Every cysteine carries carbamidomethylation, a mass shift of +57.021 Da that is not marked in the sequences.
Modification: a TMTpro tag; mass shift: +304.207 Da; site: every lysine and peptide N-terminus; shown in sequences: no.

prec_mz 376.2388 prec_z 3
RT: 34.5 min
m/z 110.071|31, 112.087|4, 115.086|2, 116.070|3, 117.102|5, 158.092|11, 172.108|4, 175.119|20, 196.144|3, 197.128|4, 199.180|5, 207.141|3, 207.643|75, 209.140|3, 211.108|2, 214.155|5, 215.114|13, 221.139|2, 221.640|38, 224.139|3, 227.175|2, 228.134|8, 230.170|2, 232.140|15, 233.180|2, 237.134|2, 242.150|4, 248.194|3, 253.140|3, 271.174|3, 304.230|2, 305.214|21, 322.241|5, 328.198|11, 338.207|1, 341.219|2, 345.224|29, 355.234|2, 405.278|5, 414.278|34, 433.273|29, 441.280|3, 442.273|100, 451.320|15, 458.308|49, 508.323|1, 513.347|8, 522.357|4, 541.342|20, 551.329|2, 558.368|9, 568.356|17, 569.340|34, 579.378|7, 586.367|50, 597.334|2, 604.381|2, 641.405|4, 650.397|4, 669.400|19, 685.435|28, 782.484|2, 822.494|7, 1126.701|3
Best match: HVQLLGR (secure, 99%)
PTMs: only the fixed ones; Theoretical neutral mass: 1125.6943 Da; Observed mass: 1125.695 Da; Stretches of unproven order: none
Annotated peaks:
110.071 → immonium H
112.087 → immonium R-NH3
158.092 → y(1)-NH3
175.119 → y(1)
199.180 → int. LL-CO
214.155 → int. QL-CO
215.114 → y(2)-NH3
221.640 → b(1)++
227.175 → int. LL
228.134 → int. VQ
232.140 → y(2)
242.150 → int. QL
271.174 → b(2)++
305.214 → tag ion
328.198 → y(3)-NH3
341.219 → int. VQL
345.224 → y(3)
355.234 → int. QLL
414.278 → a(1)
441.280 → y(4)-NH3
442.273 → b(1)
458.308 → y(4)
513.347 → a(2)
541.342 → b(2)
569.340 → y(5)-NH3
586.367 → y(5)
641.405 → a(3)
669.400 → b(3)
685.435 → y(6)
782.484 → b(4)
1126.701 → parent

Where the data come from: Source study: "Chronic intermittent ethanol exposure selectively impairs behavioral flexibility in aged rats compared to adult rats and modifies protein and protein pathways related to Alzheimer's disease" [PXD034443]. Biological source: Rattus norvegicus. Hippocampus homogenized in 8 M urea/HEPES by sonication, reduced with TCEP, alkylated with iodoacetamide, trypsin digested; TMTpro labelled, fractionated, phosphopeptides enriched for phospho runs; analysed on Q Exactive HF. Sample conditions: material: hippocampus; time: aged (70 weeks old at start); tmt mix: ethanol gavage and water gavage rats; fraction: 10. The peptides result from digestion with trypsin. MS used: Q Exactive HF.